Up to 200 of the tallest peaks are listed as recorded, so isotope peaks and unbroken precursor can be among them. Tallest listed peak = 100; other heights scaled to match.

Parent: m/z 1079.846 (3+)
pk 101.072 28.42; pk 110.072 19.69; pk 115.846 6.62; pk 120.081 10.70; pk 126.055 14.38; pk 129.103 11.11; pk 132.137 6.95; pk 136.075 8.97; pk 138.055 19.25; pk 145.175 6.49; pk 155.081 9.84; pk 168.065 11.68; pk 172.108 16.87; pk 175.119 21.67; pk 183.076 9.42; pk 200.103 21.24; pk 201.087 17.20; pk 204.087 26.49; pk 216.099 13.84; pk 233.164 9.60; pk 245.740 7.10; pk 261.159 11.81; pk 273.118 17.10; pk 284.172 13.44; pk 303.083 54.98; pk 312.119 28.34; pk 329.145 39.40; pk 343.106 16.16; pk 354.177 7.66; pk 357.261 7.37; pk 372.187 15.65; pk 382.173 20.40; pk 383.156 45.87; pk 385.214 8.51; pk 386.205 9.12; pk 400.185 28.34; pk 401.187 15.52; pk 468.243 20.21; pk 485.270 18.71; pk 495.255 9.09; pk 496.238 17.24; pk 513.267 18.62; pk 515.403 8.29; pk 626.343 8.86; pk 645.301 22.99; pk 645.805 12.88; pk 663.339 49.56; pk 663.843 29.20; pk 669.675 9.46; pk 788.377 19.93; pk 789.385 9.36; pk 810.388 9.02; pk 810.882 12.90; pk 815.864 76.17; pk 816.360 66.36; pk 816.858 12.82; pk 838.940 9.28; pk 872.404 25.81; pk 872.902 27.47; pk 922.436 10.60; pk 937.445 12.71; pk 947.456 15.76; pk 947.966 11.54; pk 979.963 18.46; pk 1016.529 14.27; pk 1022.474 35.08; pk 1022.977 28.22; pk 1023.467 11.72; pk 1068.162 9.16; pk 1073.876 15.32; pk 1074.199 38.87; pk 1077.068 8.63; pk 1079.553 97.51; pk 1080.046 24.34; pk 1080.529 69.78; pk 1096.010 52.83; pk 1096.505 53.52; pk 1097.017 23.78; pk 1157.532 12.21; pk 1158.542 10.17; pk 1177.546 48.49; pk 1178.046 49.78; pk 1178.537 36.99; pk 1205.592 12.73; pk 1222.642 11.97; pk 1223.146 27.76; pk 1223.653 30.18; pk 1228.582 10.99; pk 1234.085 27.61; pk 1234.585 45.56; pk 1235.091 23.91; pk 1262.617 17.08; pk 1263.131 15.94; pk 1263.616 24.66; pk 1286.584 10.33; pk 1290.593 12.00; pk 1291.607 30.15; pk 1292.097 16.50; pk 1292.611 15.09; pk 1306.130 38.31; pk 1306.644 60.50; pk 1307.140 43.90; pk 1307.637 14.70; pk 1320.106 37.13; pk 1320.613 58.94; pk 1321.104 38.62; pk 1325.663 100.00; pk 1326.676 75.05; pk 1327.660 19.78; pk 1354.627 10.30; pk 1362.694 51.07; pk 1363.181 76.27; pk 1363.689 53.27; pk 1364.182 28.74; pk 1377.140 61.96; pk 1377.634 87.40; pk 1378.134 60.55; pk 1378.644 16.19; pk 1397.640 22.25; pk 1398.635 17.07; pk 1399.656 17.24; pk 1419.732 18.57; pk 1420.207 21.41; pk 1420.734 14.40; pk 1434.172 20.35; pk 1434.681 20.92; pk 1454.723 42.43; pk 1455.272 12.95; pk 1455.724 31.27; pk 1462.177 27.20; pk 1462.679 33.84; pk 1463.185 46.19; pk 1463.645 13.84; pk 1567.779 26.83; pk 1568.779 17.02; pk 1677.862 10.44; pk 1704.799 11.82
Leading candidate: VSQGLNGDLYFSNVLPEDTREDYICYAR
Reliability: 0.99
Next best: none close
PTMs: none; Elemental formula: C142H213N37O48S; Monoisotopic mass: 3236.5084 Da; Share of listed intensity explained: 39%; Cleavages seen: 14 of 27; Protein match: Neuronal cell adhesion molecule (NRCAM, Q92823); Protein positions: 194-221
Identified fragments:
- 1377.634: y23^2+i
- 815.864: y13^2
- 816.360: y13^2+i
- 1377.140: y23^2
- 1378.134: y23^2+2i
- 1320.613: y22^2+i
- 1096.505: y18^2+i
- 1096.010: y18^2
- 1178.046: y19^2+i
- 1177.546: y19^2
- 1463.185: y25^2+2i
- 1234.585: y20^2+i
- 1321.104: y22^2+2i
- 1320.106: y22^2
- 1022.474: y17^2
- 1462.679: y25^2+i
- 1291.607: y21^2
- 101.072: Imm-Q
- 400.185: int. LNGD
- 1022.977: y17^2+i
- 1234.085: y20^2
- 872.902: y14^2+i
- 1462.177: y25^2
- 872.404: y14^2
- 1263.616: b12-H2O
- 1235.091: y20^2+2i
- 645.301: y10^2
- 175.119: y1
- 468.243: b5-NH3
- 788.377: y6
- 485.270: b5
- 273.118: int. SQG
- 1378.644: y23^2+3i
- 372.187: b4
- 401.187: int. LNGD+i
- 645.805: y10^2+i
- 816.858: y13^2+2i
- 120.081: Imm-F
- 789.385: y6+i
- 386.205: int. SQGL
- 136.075: Imm-Y
- 354.177: b4-H2O

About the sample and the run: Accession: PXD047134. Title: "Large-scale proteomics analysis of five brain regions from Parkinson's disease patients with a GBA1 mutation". Biological source: Homo sapiens. Recorded for this sample: material: brain tissue; clinical group: idiopathic Parkinson's disease. Proteins were cut into peptides with trypsin. The measurements used Q Exactive HF as the mass spectrometer and HCD for fragmentation.